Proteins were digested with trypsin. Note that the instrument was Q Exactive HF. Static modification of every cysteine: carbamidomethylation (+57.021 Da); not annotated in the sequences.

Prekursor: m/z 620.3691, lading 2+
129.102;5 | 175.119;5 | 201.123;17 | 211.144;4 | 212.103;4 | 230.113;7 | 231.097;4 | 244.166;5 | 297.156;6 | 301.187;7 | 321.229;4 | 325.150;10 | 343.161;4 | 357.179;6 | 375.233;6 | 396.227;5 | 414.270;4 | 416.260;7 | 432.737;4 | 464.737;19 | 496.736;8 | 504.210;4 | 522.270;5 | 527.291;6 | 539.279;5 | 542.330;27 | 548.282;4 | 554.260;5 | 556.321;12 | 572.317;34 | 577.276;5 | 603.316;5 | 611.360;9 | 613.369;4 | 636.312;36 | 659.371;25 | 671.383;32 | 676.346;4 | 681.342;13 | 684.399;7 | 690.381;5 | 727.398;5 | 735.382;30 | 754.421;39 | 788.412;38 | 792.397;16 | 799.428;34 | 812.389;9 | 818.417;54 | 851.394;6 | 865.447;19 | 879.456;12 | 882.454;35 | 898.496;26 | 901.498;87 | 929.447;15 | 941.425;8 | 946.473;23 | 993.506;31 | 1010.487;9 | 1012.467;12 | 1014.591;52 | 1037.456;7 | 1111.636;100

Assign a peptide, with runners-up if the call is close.
KPLLESGTLGPK
Reliability: 0.99
Alternatives: none

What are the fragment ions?
244.166 (y2), 301.187 (y3), 414.270 (y4), 659.371 (y7), 788.412 (y8), 901.498 (y9), 1014.591 (y10), 1111.636 (y11), 556.321 (y11 2+), 129.102 (y1-H2O), 321.229 (b3-H2O), 611.360 (p-H2O 2+)

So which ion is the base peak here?
m/z 1111.636 = y11; the last 11 residues (PLLESGTLGPK), charge 1+.

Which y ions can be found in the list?
y2, y3, y4, y7, y8, y9, y10 and y11.

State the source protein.
Ubiquitin-activating enzyme E1 C-terminal domain-containing protein (PPAR00522_LOCUS579, A0A7S0Y9F7, Polytomella parva), residues 95 to 106.